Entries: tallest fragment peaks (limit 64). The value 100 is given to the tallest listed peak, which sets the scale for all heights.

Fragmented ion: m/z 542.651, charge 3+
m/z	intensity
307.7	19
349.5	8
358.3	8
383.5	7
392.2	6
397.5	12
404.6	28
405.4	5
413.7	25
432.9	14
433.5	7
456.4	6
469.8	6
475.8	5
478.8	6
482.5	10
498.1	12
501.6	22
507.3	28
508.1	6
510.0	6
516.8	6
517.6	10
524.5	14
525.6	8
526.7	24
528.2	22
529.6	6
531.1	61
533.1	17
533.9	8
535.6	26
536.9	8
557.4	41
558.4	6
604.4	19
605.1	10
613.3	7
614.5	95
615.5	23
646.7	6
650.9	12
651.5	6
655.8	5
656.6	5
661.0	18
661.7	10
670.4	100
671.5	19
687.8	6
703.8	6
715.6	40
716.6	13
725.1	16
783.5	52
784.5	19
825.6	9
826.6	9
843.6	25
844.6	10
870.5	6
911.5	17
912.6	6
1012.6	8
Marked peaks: y6²⁺ 358.3, b8²⁺ 456.4, b9-H2O²⁺ 498.1, y9²⁺ 535.6, precursor-H2O³⁺ 536.9, b5 557.4, b5 M+1 558.4, y5 614.5, y5 M+1 615.5, b6 670.4, b6 M+1 671.5, y6 715.6, y6 M+1 716.6, b7 783.5, b7 M+1 784.5, y7-H2O 825.6, y7 843.6, y7 M+1 844.6, b8 911.5, b8 M+1 912.6, b9 1012.6
Suggested sequence: RVEGDIIQTPIKTR - near certain, 99%
Elemental formula: C70H124N22O22
Theoretical neutral mass: 1624.9261 Da
Share of listed intensity explained: 50%
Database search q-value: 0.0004
Precursor neutral mass: 1624.931 Da

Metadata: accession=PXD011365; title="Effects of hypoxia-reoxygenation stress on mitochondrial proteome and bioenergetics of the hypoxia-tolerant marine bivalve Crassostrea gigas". Species sampled: Magallana gigas. The sample: material: gill mitochondria. Digestion of the proteins employed trypsin. The peptide ions were fragmented by CID. The fragment scans are low resolution (about ±0.5 m/z).